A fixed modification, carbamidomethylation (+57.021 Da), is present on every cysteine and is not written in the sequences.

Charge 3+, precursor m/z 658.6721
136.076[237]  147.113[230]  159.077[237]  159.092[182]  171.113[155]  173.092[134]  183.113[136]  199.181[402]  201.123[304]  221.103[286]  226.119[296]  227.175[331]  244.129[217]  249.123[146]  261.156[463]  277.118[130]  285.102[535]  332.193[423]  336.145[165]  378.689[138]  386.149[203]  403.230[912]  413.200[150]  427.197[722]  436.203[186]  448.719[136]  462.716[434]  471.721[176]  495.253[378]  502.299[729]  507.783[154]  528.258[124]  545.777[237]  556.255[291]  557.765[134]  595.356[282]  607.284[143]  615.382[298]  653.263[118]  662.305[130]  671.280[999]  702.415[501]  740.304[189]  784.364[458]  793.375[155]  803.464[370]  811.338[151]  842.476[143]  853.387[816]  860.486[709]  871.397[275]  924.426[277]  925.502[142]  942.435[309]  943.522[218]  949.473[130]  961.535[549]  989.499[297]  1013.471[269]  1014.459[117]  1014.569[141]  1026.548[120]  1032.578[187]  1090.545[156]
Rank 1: M(+15.99)HTGIDISAATGTSIVAANK (99%)
Modified residues: oxidation on M1
Elemental formula: C82H140N24O30S
Calculated monoisotopic mass: 1972.9888 Da
Error: +2.9 ppm
Share of listed intensity explained: 75%
Bonds covered: 17 of 19
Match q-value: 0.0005
From protein: Peptidase M23 (Cthe_1858, A3DGK0)
Protein positions: 275-294
Protein's organism: Acetivibrio thermocellus
Precursor neutral mass: 1972.994 Da
Assignments: 147.113 is y1 | 159.077 is internal TG | 171.113 is internal GI | 173.092 is internal AT | 183.113 is internal IS-H2O | 201.123 is internal IS | 221.103 is b2-CH4SO | 244.129 is y2-NH3 | 261.156 is y2 | 285.102 is b2 | 332.193 is y3 | 336.145 is b6(2+) | 386.149 is b3 | 403.230 is y4 | 427.197 is b8-H2O(2+) | 436.203 is b8(2+) | 462.716 is b9-H2O(2+) | 471.721 is b9(2+) | 502.299 is y5 | 507.783 is y11-H2O(2+) | 528.258 is a5 | 556.255 is b5 | 557.765 is b11(2+) | 607.284 is b6-CH4SO | 615.382 is y6 | 671.280 is b6 | 702.415 is y7 | 784.364 is b7 | 803.464 is y8 | 842.476 is y9-H2O | 853.387 is b8-H2O | 860.486 is y9 | 871.397 is b8 | 924.426 is b9-H2O | 942.435 is b9 | 943.522 is y10-H2O | 949.473 is b10-CH4SO | 961.535 is y10 | 1013.471 is b10 | 1032.578 is y11

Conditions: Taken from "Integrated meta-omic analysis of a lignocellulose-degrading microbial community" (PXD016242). For digestion, trypsin was used. Fragmentation was carried out by HCD, with Q Exactive as the instrument.